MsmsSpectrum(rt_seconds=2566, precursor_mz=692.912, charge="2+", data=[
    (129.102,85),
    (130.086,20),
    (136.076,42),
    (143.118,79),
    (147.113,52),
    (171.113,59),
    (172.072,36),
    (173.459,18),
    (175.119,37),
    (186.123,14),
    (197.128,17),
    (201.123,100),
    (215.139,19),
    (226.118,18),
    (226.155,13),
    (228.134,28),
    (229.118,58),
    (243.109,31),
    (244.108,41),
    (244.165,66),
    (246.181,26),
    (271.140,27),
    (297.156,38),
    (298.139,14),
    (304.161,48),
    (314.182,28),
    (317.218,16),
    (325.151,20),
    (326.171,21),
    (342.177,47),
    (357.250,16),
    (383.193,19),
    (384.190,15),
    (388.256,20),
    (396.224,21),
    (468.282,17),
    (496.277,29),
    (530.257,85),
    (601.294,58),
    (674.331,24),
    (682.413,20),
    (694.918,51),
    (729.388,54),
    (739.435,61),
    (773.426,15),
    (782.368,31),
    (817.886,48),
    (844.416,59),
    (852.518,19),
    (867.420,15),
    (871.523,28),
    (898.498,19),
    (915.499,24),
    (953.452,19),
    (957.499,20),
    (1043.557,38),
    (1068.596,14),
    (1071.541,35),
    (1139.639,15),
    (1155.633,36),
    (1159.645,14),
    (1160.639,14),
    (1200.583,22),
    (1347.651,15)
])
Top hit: KTGNIGDIVVAAVK
ID confidence: 0.90
Alternatives: nothing close
Share of listed intensity explained: 15%; Cleavages seen: 6 of 13; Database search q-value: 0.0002; Order taken from the database: K1-I5, G6-V9
Annotated peaks: y1-H2O at 129.102, y1 at 147.113, y9 at 871.523, y2 at 246.181, y1-NH3 at 130.086, y4 at 388.256, b9 at 898.498, y3 at 317.218, b12 at 1139.639, b4-NH3 at 384.190, b11 at 1068.596

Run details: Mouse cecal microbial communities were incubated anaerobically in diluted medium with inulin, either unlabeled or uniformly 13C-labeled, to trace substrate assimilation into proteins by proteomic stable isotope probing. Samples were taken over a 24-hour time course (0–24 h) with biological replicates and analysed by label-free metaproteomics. Protease used: trypsin. Setup: Orbitrap Fusion, HCD.